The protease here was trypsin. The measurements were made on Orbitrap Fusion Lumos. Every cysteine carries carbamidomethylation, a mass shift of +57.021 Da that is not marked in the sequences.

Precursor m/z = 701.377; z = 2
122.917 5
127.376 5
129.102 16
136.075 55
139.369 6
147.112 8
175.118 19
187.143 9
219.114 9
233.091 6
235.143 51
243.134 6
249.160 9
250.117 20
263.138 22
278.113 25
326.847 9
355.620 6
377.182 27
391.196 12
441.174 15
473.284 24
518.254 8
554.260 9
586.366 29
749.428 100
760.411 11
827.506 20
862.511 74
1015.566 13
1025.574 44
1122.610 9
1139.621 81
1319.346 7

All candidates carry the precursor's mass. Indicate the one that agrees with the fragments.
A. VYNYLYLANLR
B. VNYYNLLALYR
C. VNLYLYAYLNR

The answer is A. b and y ions with a match: 9 for A, 4 for B and 1 for C.

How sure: 99%
Peak labels: 136.08 (Y immonium), 175.12 (y1), 235.14 (a2), 250.12 (int. YN-CO), 263.14 (b2), 278.11 (int. YN), 377.18 (b3), 391.20 (int. NYL), 441.17 (int. YNY), 473.28 (y4), 554.26 (int. YNYL), 586.37 (y5), 749.43 (y6), 862.51 (y7), 1025.57 (y8), 1139.62 (y9)